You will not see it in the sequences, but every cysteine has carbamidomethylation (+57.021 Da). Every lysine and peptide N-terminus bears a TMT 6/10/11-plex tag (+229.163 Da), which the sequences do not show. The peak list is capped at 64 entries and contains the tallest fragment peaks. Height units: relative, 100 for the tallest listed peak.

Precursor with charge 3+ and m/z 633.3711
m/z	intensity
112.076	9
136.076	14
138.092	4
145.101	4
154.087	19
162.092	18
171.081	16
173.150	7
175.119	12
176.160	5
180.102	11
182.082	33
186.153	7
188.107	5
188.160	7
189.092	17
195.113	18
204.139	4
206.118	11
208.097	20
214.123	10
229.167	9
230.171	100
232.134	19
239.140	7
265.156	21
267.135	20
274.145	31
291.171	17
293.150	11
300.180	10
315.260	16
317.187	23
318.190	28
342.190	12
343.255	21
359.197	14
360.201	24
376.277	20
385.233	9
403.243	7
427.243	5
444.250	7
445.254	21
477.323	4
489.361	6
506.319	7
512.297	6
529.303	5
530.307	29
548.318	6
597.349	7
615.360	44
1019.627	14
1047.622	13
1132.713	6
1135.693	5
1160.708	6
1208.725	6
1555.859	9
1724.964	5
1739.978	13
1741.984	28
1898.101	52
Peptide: LYQECEKLK, 0.90
Mods: only the fixed ones
Calculated monoisotopic mass: 1897.0952 Da
Intensity explained: 26%
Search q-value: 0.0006
Observed mass: 1897.091 Da
Peak annotations: y1 (376.28); y2 (489.36); y5 (1135.69); y8 (1555.86); b1 (343.26); b2 (506.32); a1 (315.26); prec (1898.10); Imm-Y (136.08); whole tag (230.17)

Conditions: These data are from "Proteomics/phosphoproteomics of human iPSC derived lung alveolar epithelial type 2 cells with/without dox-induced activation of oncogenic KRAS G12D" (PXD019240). This one is from Homo sapiens. The sample: strain: iPSC line with NKX2-1 GFP and SFTPC tdTomato reporters; material: iPSC-derived alveolar epithelial type 2 cells; genotype: doxycycline-inducible KRAS G12D in AAVS1; extract: whole proteome; tmt mix: doxycycline vs vehicle. Digest: trypsin. Spectra from Q Exactive HF-X. Multiply charged fragments may be listed at their singly charged m/z, since the data were charge-deconvoluted.